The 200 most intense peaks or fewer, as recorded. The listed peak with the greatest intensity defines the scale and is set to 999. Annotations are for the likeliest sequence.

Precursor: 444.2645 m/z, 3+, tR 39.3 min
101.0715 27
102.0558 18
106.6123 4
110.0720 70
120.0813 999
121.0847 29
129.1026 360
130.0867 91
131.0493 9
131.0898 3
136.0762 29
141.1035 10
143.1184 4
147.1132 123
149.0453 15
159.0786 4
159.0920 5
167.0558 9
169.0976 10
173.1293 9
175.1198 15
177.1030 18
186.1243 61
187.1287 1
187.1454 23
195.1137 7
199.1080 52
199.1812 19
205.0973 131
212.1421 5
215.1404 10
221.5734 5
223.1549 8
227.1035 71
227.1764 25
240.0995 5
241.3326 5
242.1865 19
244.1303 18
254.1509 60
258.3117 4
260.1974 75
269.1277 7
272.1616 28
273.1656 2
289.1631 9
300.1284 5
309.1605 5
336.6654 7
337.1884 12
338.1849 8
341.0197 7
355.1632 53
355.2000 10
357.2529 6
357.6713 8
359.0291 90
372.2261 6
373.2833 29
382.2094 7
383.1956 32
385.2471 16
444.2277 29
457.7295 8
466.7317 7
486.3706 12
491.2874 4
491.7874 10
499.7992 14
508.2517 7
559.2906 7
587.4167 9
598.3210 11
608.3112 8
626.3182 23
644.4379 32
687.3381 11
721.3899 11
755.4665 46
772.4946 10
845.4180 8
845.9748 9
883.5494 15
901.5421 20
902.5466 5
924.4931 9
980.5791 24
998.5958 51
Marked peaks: 147.1132: y1 +K | 260.1974: y2 +L | 373.2833: y3 +L | 187.1454: y3 2+ | 486.3706: y4 +L | 587.4167: y5 +T | 644.4379: y6 +G | 772.4946: y7 +Q | 901.5421: y8 +E | 998.5958: y9 +P | 499.7992: y9 2+ | 205.0973: b2 +FG | 559.2906: b5 +KPE | 687.3381: b6 +Q | 845.4180: b8 +GT | 129.1026: y1-H2O | 130.0867: y1-NH3 | 242.1865: y2-H2O | 755.4665: y7-NH3 | 980.5791: y9-H2O | 491.2874: y9-NH3 2+ | 177.1030: a2 | 159.0786: int GT | 186.1243: int GK | 199.1080: int PE-CO | 199.1812: int LL-CO | 215.1404: int TL | 227.1035: int PE | 227.1764: int LL | 254.1509: int GTL-H2O | 272.1616: int GTL | 337.1884: int KPE-H2O | 355.1632: int PEQ | 355.2000: int KPE | 385.2471: int GTLL | 626.3182: int PEQGTL | 101.0715: Q immonium | 102.0558: E immonium | 120.0813: F immonium | 121.0847: F immonium isotope | 131.0898: y1-NH3 isotope | 187.1287: int GK isotope | 273.1656: int GTL isotope | 902.5466: y8 isotope
Ranked matches:
  FGKPEQGTLLLK (confidence 0.99)
Modifications: none | Mass error: +4.5 ppm | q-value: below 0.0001 | Source protein: Chemotaxis protein CheA (cheA, A0A0B7GWL2) | Neutral mass: 1329.772 Da | Residues whose order the peaks leave open: F1-G2

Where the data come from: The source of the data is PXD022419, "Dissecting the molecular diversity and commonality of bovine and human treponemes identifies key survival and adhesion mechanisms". Sample conditions: material: cell pellet. Proteins were subjected to digestion with trypsin. For these measurements the instrument was Q Exactive.